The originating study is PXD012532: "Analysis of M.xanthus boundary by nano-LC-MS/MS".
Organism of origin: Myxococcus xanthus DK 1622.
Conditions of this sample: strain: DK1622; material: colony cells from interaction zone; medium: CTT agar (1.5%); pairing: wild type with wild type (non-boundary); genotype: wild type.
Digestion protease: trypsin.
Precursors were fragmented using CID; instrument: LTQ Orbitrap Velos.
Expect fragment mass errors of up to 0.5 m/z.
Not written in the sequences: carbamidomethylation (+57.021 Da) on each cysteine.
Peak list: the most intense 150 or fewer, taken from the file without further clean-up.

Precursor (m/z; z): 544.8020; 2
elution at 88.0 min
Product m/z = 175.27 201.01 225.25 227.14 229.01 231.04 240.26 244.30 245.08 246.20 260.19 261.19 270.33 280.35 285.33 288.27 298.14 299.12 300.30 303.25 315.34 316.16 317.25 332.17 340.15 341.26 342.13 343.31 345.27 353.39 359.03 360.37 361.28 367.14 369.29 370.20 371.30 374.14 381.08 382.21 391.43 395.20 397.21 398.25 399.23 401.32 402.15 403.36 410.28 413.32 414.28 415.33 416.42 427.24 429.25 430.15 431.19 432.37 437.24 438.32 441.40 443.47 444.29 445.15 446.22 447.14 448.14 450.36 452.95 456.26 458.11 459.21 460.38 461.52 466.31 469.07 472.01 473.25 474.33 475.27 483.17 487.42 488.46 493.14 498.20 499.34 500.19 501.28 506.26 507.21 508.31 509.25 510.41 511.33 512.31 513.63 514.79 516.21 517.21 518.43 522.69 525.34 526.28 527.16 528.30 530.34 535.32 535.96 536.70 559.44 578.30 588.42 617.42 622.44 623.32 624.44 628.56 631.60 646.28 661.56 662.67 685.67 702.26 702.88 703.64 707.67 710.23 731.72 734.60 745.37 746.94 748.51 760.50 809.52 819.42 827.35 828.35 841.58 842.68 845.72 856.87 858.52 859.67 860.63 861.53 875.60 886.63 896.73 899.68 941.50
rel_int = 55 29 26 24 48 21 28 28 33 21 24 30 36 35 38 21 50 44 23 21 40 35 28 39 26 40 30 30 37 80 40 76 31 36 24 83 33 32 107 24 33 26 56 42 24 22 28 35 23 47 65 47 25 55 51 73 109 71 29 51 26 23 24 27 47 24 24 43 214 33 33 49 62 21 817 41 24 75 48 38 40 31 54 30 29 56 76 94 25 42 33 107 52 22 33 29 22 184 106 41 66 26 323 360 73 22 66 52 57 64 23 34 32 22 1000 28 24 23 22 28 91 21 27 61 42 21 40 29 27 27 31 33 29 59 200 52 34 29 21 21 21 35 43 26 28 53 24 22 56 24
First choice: VGIPVPVFSSS
Confidence: 0.98
Mods: none; Molecular formula: C51H81N11O15; Monoisotopic mass: 1087.5914 Da; Intensity explained: 28%; Protein match: 6-phosphogluconate dehydrogenase, decarboxylating (gnd, Q1DDR1); Protein positions: 418-428; Termini: one end was not made by the enzyme; Order not shown by the fragments: V1-I3, P4-V5
Fragment ions: y4 = 427.24, y5 +V = 526.28, y6 +P = 623.32, y8 +PV = 819.42, b5 = 466.31, b8 +PVF = 809.52, y6 isotope = 624.44